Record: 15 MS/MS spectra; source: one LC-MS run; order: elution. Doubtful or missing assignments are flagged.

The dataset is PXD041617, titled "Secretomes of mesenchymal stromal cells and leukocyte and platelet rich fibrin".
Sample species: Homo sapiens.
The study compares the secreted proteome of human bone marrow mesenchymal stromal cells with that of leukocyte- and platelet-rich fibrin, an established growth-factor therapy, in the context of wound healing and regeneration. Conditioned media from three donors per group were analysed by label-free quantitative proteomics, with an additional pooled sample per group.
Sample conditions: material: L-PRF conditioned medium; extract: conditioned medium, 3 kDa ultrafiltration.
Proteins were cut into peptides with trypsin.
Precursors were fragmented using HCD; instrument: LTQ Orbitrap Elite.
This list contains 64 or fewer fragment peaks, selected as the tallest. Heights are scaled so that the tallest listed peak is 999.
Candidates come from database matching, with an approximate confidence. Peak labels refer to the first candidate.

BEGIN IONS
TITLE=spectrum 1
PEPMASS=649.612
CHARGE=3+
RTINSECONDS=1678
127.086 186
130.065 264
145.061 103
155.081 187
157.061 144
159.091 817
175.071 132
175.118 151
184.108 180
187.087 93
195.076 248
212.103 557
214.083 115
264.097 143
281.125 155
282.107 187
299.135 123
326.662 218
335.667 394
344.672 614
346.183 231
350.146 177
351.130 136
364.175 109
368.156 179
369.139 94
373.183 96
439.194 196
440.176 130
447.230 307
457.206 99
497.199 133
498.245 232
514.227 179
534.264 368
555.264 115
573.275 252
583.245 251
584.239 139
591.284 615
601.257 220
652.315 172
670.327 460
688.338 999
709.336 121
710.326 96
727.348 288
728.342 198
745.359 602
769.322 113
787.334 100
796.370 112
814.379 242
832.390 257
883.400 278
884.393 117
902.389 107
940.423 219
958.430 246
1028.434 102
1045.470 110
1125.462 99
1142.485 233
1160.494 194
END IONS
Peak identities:
mz,ion
127.09,internal-GP-28
145.06,internal-GS
155.08,internal-GP
157.06,internal-SS-18
159.09,immonium W
175.07,internal-SS
175.12,y1
184.11,a2
195.08,b2-17
212.10,b2
281.13,b3-18
282.11,b3-17
299.14,b3
335.67,y7-18^2
344.67,y7^2
346.18,y3
364.18,y8-18^2
368.16,b4-18
369.14,b4-17
373.18,y8^2
439.19,b5-18
440.18,b5-17
447.23,y4
457.21,b5
497.20,b6-17
514.23,b6
534.26,y5
573.28,y6-18
583.25,b7-18
591.28,y6
601.26,b7
670.33,y7-18
688.34,y7
727.35,y8-18
745.36,y8
769.32,b8-18
787.33,b8
814.38,y9-18
832.39,y9
902.39,y10-17
958.43,y11-18
1045.47,y12-18
1142.49,y13-18
1160.49,y13
Putative peptide: NPSSAGSWN[-17.0265]SGSSGPGSTGNR, 0.65; alternatively anything else, 0.35

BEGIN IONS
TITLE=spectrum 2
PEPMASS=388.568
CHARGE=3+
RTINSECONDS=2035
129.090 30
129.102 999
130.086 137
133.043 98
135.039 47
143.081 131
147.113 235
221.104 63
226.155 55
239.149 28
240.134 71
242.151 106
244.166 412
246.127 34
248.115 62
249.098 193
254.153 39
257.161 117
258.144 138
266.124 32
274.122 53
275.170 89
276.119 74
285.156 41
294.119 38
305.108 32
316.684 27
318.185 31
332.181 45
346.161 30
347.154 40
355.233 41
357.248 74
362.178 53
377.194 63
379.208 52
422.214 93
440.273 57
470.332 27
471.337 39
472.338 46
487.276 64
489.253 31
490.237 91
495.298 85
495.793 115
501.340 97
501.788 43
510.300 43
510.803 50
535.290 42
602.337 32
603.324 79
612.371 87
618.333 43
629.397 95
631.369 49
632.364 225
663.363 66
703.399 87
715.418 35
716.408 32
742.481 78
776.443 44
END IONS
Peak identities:
mz,ion
129.10,a1
130.09,y1-17
147.11,y1
242.15,internal-IQ
257.16,a2
258.14,y2-17
266.12,internal-QH
275.17,y2
285.16,b2
332.18,b5^2
355.23,internal-IQL
379.21,internal-QHI
422.21,b3
440.27,y7^2
495.79,y8-17^2
501.34,y4
535.29,b4
612.37,y5-17
629.40,y5
663.36,b5
742.48,y6
776.44,b6
Putative peptide: [+57.0215]-VQHIQLLQK, 0.70; alternatively anything else, 0.30

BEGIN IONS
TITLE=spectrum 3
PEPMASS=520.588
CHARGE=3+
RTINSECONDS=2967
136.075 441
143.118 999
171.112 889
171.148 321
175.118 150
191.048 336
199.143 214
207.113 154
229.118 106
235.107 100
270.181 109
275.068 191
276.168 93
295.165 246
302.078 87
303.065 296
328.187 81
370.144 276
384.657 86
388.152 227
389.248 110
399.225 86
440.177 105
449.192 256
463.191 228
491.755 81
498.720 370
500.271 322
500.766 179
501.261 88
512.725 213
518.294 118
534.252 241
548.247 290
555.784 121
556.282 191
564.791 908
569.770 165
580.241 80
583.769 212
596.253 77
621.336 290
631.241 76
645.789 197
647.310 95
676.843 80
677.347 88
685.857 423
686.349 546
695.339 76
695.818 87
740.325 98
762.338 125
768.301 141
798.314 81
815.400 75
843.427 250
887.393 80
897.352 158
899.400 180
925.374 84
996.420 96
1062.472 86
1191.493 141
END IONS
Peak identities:
mz,ion
136.08,immonium Y
143.12,a2
171.11,b2
270.18,b3
295.17,y2
328.19,internal-VVE
399.23,internal-AVVE
596.25,y10^2
645.79,y11^2
647.31,y6
762.34,y7
899.40,y8
1062.47,y9
1191.49,y10
Putative peptide: VAVVEYHDGSHAYI, 0.99

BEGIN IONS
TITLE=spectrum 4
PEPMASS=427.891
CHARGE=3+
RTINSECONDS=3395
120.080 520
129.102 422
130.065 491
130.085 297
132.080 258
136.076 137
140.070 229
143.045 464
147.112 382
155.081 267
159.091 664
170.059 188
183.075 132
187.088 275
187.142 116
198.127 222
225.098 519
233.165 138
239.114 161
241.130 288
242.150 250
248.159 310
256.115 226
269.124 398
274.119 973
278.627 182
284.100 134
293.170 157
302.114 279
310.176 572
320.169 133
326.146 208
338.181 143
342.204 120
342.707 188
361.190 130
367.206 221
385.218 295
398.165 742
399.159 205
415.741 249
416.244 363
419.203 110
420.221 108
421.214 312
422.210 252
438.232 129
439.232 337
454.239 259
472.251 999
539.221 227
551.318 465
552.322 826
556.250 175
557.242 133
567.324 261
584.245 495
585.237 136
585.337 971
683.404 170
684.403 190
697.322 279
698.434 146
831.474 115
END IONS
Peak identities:
mz,ion
129.10,y1-18
130.09,y1-17
147.11,y1
159.09,immonium W
241.13,a3
248.16,y2
269.12,b3
293.17,y5^2
320.17,internal-LSH-18
326.15,internal-SHT
338.18,internal-LSH
367.21,y3-18
385.22,y3
398.17,b4
422.21,precursor-17^3
454.24,y4-18
472.25,y4
556.25,a5
567.32,y5-18
584.25,b5
585.34,y5
697.32,b6
Putative peptide: NT[-18.0106]AEWLLSHTK, 0.45; alternatively NTAE[-18.0106]WLLSHTK, 0.40; alternatively anything else, 0.15

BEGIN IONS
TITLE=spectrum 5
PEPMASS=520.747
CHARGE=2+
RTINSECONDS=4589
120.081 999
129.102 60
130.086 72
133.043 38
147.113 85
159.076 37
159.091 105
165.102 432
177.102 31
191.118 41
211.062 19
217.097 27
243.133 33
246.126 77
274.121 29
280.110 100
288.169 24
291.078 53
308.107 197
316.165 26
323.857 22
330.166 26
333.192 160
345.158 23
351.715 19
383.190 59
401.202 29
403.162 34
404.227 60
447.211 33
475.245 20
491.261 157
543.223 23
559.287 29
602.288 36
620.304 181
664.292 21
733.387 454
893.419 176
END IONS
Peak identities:
mz,ion
120.08,immonium F
129.10,y1-18
130.09,y1-17
133.04,immonium C(cam)
147.11,y1
159.08,internal-SA
159.09,immonium W
243.13,internal-LE
246.13,internal-C[+57.0215]L-28
274.12,internal-C[+57.0215]L
280.11,a2
308.11,b2
316.17,y2-17
330.17,internal-LES
333.19,y2
345.16,internal-SAW
401.20,internal-LESA
403.16,internal-C[+57.0215]LE
404.23,y3
447.21,y7^2
491.26,y4
602.29,y5-18
620.30,y5
733.39,y6
893.42,y7
Putative peptide: FC[+57.0215]LESAWK, 0.99

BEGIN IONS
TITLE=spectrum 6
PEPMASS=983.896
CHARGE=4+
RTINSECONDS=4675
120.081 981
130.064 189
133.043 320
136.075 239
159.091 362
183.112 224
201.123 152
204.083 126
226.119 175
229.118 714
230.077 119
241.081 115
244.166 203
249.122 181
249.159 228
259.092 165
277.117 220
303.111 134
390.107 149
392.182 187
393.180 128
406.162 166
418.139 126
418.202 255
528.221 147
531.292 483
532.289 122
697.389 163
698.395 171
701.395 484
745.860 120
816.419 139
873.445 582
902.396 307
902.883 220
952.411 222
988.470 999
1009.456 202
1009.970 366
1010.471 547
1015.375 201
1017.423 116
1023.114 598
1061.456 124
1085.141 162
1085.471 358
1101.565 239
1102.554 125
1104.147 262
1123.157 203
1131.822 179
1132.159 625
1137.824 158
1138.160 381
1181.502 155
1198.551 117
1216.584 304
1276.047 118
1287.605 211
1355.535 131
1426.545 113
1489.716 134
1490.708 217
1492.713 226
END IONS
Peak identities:
mz,ion
133.04,immonium C(cam)
136.08,immonium Y
230.08,b2
303.11,internal-AC[+57.0215]A
390.11,b3
418.14,internal-DAC[+57.0215]A
418.20,y3
531.29,y4
701.40,y6
816.42,y7
873.45,y8
988.47,y9
1015.38,b8
1101.57,y10
1198.55,y11-18
1216.58,y11
1287.61,y12
1426.55,b12
Putative peptide: DNC[+57.0215]PYNHNPDQADTDNNGEGDAC[+57.0215]AADIDGDGILNER, 0.90

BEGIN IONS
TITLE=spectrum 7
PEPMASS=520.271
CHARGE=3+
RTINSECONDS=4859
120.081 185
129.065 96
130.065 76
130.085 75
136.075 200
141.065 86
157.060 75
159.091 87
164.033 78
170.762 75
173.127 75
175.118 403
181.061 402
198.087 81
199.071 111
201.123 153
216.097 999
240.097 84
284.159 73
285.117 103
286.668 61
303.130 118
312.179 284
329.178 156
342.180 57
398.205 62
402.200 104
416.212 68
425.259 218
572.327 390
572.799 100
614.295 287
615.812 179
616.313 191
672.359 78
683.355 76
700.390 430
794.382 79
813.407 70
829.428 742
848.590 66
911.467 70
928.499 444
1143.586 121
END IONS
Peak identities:
mz,ion
120.08,immonium F
173.13,internal-LS-28
175.12,y1
198.09,b2-18
199.07,b2-17
201.12,internal-LS
216.10,b2
285.12,internal-SSQ-18
286.67,y4^2
303.13,internal-SSQ
312.18,y2
329.18,b3
342.18,y5-17^2
398.21,b4-18
402.20,internal-SSQV
416.21,b4
425.26,y3
572.33,y4
615.81,y10^2
616.31,y10^2 13C
672.36,y11^2
683.36,y5-17
700.39,y5
829.43,y6
911.47,y7-17
928.50,y7
1143.59,y9
Putative peptide: SQLSSQVEQFLHR, 0.99

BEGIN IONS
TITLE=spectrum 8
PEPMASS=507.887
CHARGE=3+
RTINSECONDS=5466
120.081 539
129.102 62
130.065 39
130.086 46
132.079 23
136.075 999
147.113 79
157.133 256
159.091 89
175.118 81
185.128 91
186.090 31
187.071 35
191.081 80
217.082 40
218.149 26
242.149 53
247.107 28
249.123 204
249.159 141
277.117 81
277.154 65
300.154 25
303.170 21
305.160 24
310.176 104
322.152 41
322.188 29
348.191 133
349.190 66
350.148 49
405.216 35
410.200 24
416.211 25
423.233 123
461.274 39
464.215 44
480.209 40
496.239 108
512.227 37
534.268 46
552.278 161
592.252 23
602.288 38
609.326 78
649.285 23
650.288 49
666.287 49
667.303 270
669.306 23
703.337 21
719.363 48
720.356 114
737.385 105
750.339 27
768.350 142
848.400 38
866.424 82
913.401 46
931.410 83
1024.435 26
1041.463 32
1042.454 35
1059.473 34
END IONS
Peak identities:
mz,ion
129.10,y1-18
130.09,y1-17
136.08,immonium Y
147.11,y1
159.09,immonium W
218.15,y2
322.15,a2
349.19,y3
350.15,b2
464.22,y4
592.25,b5
666.29,y5
Putative peptide: YWGGQYTW[+15.9949]DMAK, 0.60; alternatively YWGGQYTWDM[+15.9949]AK, 0.15; alternatively anything else, 0.25

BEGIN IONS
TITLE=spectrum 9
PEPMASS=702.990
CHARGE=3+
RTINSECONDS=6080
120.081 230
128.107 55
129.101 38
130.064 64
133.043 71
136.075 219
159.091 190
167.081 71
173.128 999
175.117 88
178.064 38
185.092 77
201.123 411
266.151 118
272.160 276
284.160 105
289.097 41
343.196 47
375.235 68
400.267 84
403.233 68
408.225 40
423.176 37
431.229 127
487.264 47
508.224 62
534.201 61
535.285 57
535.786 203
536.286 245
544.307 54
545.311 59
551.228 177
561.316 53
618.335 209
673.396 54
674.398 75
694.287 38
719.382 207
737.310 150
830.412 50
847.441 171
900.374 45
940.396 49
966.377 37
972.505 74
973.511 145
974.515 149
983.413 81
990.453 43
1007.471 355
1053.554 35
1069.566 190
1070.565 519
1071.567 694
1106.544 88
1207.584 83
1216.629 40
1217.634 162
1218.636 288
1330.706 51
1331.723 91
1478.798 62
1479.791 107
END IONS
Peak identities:
mz,ion
133.04,immonium C(cam)
136.08,immonium Y
159.09,immonium W
175.12,y1
375.24,y3
423.18,b3
534.20,b4-17
551.23,b4
561.32,y4
618.34,y5
719.38,y6
737.31,b5
830.41,y7-17
847.44,y7
900.37,b6
983.41,b7-18
990.45,y8-17
1007.47,y8
1106.54,y9
1207.58,y10
Putative peptide: [+43.0058]-HQNQWYTVC[+57.0215]QTGWSLR, 0.90

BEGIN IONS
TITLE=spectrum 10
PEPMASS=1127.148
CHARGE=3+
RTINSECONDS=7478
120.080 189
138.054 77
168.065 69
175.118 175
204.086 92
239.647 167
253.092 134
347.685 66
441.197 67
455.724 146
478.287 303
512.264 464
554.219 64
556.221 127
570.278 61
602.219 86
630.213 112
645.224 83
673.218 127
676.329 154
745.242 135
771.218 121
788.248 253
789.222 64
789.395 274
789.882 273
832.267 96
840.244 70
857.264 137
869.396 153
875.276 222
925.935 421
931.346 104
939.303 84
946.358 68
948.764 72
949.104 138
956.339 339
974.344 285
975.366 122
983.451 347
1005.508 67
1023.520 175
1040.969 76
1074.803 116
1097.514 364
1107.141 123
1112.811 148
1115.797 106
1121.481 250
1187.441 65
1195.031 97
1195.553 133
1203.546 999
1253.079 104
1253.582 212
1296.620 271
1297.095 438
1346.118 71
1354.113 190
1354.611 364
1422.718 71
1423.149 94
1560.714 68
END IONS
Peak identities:
mz,ion
120.08,immonium F
175.12,y1
239.65,y3^2
253.09,internal-DH
347.69,y5^2
441.20,internal-PDID
455.72,y7^2
478.29,y3
512.26,y8^2
556.22,internal-PDIDD
645.22,a5
673.22,b5
676.33,y11^2
788.25,b6
857.26,b7-18
869.40,y14^2
875.28,b7
925.94,y15^2
946.36,a8
956.34,b8-18
974.34,b8
983.45,y16^2
1005.51,y8-18
1023.52,y8
1040.97,y17^2
1097.51,y18^2
1121.48,precursor-17^3
1195.03,y20-17^2
1203.55,y20^2
1253.08,y21^2
1253.58,y21^2 13C
1354.11,y23^2
1354.61,y23^2 13C
1560.71,y13-17
Putative peptide: [+43.0058]-DDFDHDSVPDIDDIC[+57.0215]PENVDISETDFRR, 0.85; alternatively anything else, 0.15

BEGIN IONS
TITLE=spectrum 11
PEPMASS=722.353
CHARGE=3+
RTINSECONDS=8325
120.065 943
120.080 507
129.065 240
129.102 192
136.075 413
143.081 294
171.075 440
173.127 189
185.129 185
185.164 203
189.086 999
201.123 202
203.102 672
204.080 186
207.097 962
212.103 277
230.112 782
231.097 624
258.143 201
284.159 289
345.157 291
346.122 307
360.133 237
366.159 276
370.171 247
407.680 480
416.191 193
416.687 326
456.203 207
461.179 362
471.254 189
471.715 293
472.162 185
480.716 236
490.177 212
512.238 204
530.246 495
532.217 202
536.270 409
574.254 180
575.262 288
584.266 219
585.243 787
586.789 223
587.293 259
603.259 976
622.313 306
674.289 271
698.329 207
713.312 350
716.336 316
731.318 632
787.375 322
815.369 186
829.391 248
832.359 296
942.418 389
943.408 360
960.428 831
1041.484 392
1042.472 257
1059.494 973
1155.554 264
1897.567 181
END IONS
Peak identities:
mz,ion
120.07,y1
143.08,internal-AA
173.13,internal-LS-28
185.13,internal-IA
189.09,y2-18
201.12,internal-LS
203.10,a2
207.10,y2
212.10,internal-QT-18
230.11,internal-QT
231.10,b2
258.14,internal-SGL
345.16,internal-C[+57.0215]AL
346.12,b3
360.13,internal-QC[+57.0215]A
461.18,internal-ATQC[+57.0215]
471.25,internal-LQTQ
472.16,b5-18
490.18,b5
575.26,a6
585.24,b6-18
603.26,b6
713.31,b7-18
716.34,precursor-18^3
731.32,b7
832.36,b8
942.42,b9-18
943.41,b9-17
960.43,b9
1041.48,b10-18
1042.47,b10-17
1059.49,b10
1155.55,b11-17
Putative peptide: TEDSGLQTQVIAAATQC[+57.0215]ALST, 0.99

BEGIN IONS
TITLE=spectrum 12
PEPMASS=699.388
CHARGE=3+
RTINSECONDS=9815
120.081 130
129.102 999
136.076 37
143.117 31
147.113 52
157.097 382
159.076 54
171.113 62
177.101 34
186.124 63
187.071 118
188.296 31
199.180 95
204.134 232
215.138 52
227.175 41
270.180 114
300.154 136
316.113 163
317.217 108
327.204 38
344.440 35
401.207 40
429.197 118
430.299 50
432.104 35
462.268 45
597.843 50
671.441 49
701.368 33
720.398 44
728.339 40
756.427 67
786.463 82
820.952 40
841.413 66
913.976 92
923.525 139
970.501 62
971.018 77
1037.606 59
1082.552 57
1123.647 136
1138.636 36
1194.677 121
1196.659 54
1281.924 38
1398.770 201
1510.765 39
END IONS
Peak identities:
mz,ion
120.08,immonium F
129.10,a1
143.12,internal-LG-28
147.11,y1
157.10,b1
159.08,internal-AS
171.11,internal-LG
186.12,y2-18
187.07,internal-GE
199.18,internal-LL-28
204.13,y2
227.18,internal-LL
270.18,b2
300.15,internal-LGE
316.11,internal-GEE
317.22,y3
327.20,b3
429.20,internal-LGEE
430.30,y4
462.27,y8^2
597.84,y11^2
671.44,y6
756.43,y14^2
786.46,y7
820.95,y15^2
913.98,y17^2
923.53,y8
1123.65,y10
1194.68,y11
1398.77,y13
Putative peptide: [+43.0058]-ILGEELGFASLHDLQLLGK, 0.90

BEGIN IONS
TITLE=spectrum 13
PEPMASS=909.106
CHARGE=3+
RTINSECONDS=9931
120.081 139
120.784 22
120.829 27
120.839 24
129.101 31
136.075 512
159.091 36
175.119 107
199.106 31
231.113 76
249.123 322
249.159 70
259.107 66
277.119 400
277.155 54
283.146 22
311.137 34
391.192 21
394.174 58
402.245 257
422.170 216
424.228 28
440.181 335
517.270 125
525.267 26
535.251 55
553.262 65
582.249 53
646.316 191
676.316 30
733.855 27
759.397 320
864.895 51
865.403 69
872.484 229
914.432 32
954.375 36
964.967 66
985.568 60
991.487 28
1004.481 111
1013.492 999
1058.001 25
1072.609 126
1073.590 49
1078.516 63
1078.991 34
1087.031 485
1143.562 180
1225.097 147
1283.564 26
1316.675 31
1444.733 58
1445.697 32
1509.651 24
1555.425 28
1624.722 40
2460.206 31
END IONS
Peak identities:
mz,ion
120.08,immonium F
136.08,immonium Y
175.12,y1
199.11,internal-PT
249.12,a2
249.16,internal-YL-28
259.11,b2-18
277.12,b2
277.16,internal-YL
283.15,internal-FY-28
311.14,internal-FY
402.25,y3
422.17,b3-18
440.18,b3
517.27,y4
525.27,a4
535.25,b4-18
553.26,b4
582.25,internal-PTVFD[+21.9819]
646.32,y5
759.40,y6
864.90,y14^2
865.40,y14^2 13C
872.48,y7
914.43,y15^2
964.97,y16^2
985.57,y8
1004.48,y17-18^2
1013.49,y17^2
1072.61,y9
1078.52,y18-17^2
1087.03,y18^2
1143.56,y19^2
1225.10,y20^2
1444.73,y12
Putative peptide: EFYLFPTVFDENESLLLEDNIR, carrying a sodium ion in place of a proton (+21.982 Da) at an undetermined site, 0.90

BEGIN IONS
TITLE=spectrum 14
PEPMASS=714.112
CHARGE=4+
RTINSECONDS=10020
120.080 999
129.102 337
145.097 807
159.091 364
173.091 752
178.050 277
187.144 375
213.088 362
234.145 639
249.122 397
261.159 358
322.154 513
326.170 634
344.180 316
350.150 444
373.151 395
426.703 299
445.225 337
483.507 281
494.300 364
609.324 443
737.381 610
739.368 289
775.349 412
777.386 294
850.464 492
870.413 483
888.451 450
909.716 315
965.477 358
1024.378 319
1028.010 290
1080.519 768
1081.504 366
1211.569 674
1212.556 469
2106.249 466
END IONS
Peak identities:
mz,ion
120.08,immonium F
129.10,y1-18
145.10,a2
173.09,b2
234.15,y2
261.16,internal-FL
326.17,internal-LET-18
344.18,internal-LET
494.30,y4
609.32,y5
737.38,y6
775.35,b8
850.46,y7
888.45,b9
965.48,y8
1080.52,y9
1211.57,y10
Putative peptide: TATSANTQLVLETLAQMDDLQDFLSK, 0.90

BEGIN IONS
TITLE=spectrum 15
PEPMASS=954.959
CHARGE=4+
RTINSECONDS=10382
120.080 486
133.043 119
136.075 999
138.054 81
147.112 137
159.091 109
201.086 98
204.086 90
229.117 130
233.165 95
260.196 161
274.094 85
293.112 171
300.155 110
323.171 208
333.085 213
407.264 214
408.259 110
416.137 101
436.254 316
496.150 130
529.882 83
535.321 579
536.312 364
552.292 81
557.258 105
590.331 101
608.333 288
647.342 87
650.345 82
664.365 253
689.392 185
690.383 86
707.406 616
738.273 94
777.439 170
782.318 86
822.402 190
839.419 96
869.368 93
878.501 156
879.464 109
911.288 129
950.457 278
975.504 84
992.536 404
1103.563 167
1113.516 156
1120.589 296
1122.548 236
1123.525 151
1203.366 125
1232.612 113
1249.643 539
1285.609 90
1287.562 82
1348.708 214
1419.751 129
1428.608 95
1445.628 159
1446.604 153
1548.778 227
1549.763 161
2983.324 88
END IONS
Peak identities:
mz,ion
120.08,immonium F
133.04,immonium C(cam)
136.08,immonium Y
147.11,y1
201.09,internal-EA
229.12,internal-VE
260.20,y2
293.11,internal-YE
300.16,internal-VEA
323.17,internal-PPQ
333.09,internal-C[+57.0215]GD
407.26,y3
416.14,internal-N[+0.9840]GDQ
436.25,internal-PPQI
496.15,internal-YC[+57.0215]GD
535.32,internal-PPQIV
536.31,y4
552.29,y9-17^2
590.33,b6-18
608.33,b6
647.34,y5-17
650.35,internal-PPQIVN[+0.9840]
664.37,y5
689.39,b7-18
690.38,b7-17
707.41,b7
777.44,y6
878.50,y7
879.46,b9
950.46,precursor-18^4
975.50,y8-17
992.54,y8
1103.56,y9-17
1120.59,y9
1122.55,b11
1232.61,y10-17
1249.64,y10
1285.61,b12
1348.71,y11
1419.75,y12
1428.61,b13-17
1445.63,b13
1548.78,y13
Putative peptide: ATPPQIVN[+0.9840]GDQYC[+57.0215]GDYELFVEAVEQNTLQEFLK, 0.85; alternatively ATPPQIVNGDQ[+0.9840]YC[+57.0215]GDYELFVEAVEQNTLQEFLK, 0.05